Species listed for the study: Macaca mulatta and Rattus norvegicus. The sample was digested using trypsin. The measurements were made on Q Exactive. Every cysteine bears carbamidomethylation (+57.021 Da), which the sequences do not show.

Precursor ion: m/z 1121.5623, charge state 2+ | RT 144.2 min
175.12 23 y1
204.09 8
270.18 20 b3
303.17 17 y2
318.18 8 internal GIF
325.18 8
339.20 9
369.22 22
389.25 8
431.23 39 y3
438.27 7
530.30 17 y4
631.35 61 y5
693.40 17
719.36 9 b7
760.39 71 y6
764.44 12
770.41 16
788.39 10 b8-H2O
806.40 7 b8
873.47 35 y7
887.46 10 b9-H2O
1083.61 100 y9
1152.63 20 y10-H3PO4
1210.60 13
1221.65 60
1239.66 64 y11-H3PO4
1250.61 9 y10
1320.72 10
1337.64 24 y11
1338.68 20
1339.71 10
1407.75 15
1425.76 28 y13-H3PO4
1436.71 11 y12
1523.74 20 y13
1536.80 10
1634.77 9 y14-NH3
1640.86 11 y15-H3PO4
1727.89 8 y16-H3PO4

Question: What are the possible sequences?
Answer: VGIFSSQSVSS[Phospho]PLLETVQQR
Probability correct: 99%

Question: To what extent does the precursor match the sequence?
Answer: Against the calculated m/z of 1121.5594, the error is +2.6 ppm.

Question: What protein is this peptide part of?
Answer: Serine/arginine repetitive matrix 2 (Srrm2, A0A8I6A2Y2, Rattus norvegicus), residues 1352 to 1371.